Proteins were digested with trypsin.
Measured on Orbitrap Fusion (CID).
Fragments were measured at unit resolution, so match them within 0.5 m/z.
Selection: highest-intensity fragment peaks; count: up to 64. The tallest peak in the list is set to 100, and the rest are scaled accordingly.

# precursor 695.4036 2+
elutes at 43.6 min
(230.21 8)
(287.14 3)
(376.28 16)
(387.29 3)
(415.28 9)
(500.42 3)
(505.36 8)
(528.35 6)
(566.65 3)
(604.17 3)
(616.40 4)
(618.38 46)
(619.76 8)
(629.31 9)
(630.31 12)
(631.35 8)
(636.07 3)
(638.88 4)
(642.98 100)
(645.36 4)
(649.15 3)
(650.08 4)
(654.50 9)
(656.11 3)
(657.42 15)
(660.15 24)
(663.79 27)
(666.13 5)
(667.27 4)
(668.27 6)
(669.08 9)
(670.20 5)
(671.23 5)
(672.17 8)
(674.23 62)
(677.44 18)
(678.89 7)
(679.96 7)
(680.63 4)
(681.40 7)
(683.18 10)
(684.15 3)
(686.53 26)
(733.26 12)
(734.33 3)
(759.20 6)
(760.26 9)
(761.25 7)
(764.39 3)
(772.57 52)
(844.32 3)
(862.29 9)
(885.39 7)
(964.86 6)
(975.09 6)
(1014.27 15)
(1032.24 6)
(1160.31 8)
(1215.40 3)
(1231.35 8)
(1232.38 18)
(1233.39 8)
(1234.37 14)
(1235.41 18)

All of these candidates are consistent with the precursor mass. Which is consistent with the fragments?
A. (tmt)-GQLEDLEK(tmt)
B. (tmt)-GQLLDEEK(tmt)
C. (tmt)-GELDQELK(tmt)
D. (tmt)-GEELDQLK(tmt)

(tmt)-GQLEDLEK(tmt), option A. Matches (b and y ions) = 13 for A, 9 for B, 5 for C and 3 for D.

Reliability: very strong, 99%
Fragment matches: b1 287.14, y1 376.28, a2 387.29, b2 415.28, a3 500.42, y2 505.36, b3 528.35, y3 618.38, a4 629.31, b4 657.42, parent-H2O 2+ 686.53, y4 733.26, y4 iso1 734.33, b5 772.57, y5-H2O 844.32, y5 862.29, b6 885.39